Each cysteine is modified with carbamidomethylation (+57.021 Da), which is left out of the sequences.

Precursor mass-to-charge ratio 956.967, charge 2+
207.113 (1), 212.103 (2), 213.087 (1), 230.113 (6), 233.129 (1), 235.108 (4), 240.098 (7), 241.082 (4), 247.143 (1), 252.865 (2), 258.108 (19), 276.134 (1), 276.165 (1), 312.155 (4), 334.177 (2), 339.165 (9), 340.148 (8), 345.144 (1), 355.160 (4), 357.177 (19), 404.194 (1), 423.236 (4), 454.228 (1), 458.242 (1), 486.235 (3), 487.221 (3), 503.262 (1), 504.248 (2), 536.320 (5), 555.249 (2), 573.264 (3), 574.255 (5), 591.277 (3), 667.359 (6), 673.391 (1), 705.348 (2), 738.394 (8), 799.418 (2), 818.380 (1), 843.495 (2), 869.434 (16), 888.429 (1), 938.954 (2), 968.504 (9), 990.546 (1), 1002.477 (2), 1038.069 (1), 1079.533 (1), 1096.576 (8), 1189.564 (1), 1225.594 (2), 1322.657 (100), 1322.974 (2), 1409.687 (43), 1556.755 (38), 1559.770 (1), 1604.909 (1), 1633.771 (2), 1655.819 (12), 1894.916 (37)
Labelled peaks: 207.113 is int FS-CO, 230.113 is a2, 235.108 is int FS, 240.098 is b2-H2O, 241.082 is b2-NH3, 247.143 is int VF, 258.108 is b2, 276.165 is y2, 334.177 is int VFS, 339.165 is b3-H2O, 340.148 is b3-NH3, 355.160 is int PEQ, 357.177 is b3, 423.236 is y3, 454.228 is int PEQV, 486.235 is b4-H2O, 487.221 is b4-NH3, 504.248 is b4, 536.320 is y4, 573.264 is b5-H2O, 574.255 is b5-NH3, 591.277 is b5, 667.359 is y5, 705.348 is y12^2+, 738.394 is y6, 869.434 is y7, 968.504 is y8, 1079.533 is y9-NH3, 1096.576 is y9, 1225.594 is y10, 1322.657 is y11, 1409.687 is y12, 1556.755 is y13, 1655.819 is y14
Possible sequences: {"QEVFSPEQVMAMLFTR": 0.99}
Modified residues: none
Formula: C85H133N21O25S2
Matched intensity: 83%
Backbone bonds with an ion: 13 of 15
Protein match: Uncharacterized protein (NEMVEDRAFT_v1g233881, A7RFJ9)
Location: 109-124
Neutral mass: 1911.919 Da
Order not shown by the fragments: Q1-E2, T15-R16

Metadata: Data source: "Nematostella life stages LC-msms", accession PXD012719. The specimen is from Nematostella vectensis. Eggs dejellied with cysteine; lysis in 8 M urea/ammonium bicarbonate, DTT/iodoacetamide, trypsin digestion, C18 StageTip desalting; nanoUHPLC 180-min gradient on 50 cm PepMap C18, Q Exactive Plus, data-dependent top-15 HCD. The digest was prepared with trypsin. The peak lists were processed by MaxQuant, which moves fragments of known charge to their 1+ m/z.